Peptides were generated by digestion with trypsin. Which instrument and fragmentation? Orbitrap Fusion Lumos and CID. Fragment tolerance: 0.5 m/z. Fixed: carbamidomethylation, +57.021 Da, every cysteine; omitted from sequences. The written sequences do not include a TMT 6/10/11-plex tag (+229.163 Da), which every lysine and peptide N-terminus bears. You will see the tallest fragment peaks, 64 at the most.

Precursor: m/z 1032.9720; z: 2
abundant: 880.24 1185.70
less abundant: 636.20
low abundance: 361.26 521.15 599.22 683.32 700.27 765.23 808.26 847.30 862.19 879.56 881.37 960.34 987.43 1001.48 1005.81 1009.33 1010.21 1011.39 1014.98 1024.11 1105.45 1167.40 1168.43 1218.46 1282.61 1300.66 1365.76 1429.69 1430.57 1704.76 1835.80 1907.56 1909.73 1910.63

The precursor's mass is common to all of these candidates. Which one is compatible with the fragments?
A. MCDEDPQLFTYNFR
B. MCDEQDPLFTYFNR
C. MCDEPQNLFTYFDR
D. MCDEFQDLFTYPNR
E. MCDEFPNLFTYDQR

A

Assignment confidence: near certain, 99%
Fragment matches: 1185.70 (y9) | 880.24 (b5) | 636.20 (b3) | 1429.69 (y11) | 881.37 (b5 isotope) | 1024.11 (parent-H2O 2+) | 847.30 (y6) | 1105.45 (b7) | 1365.76 (b9) | 1218.46 (b8) | 765.23 (b4) | 1300.66 (y10) | 700.27 (y5) | 1168.43 (y9-NH3) | 1430.57 (y11 isotope) | 599.22 (y4) | 1282.61 (y10-H2O)